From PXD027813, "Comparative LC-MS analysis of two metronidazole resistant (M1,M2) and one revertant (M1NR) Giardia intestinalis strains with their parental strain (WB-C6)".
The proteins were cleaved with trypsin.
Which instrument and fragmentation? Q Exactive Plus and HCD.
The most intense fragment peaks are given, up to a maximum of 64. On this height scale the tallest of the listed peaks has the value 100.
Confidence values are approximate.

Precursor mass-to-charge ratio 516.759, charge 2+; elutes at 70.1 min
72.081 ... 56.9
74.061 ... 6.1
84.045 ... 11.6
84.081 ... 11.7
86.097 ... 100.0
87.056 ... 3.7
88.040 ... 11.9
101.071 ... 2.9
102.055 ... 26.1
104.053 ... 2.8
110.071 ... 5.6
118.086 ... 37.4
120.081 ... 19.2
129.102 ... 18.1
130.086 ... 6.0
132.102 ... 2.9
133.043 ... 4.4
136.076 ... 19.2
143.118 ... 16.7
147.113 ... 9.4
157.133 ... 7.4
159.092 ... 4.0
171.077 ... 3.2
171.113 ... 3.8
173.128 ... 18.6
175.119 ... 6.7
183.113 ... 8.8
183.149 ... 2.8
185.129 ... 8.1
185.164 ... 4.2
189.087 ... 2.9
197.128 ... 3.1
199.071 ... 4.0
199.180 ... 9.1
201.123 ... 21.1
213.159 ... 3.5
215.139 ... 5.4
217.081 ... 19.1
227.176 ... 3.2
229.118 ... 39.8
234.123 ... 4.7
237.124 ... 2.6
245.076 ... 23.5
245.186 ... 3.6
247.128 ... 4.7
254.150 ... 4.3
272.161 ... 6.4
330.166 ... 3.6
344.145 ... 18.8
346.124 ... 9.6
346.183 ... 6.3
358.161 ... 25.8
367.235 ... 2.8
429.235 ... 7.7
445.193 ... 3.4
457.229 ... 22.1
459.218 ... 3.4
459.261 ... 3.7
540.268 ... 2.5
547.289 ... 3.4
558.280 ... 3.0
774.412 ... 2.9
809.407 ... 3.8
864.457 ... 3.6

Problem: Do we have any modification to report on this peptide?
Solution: No.

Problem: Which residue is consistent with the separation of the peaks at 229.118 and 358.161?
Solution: The gap is 129.043, which matches glutamate (E), residue mass 129.043.

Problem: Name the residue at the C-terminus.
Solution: The residue is valine (V).

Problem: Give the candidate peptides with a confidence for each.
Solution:
  IDEVITDEV | very strong, 98%

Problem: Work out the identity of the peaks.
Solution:
immonium V 72.081
immonium T 74.061
immonium E-18 84.045
immonium L/I 86.097
immonium D 88.040
immonium E 102.055
y1 118.086
internal VI-28 185.164
internal TD-28 189.087
internal IT-18 197.128
internal TD-18 199.071
a2 201.123
internal VI 213.159
internal IT 215.139
internal TD 217.081
b2 229.118
internal DE 245.076
y2 247.128
a3 330.166
y3-18 344.145
internal TDE 346.124
b3 358.161
a4 429.235
y4-18 445.193
b4 457.229
y5-18 558.280

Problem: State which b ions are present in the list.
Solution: b2, b3 and b4.

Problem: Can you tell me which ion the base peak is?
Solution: What appears at m/z 86.097 is immonium L/I, namely the immonium ion of leucine or isoleucine.

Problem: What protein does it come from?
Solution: T-complex protein 1 subunit epsilon (GL50803_0011992, E2RTV1, Giardia intestinalis), residues 545 to 553.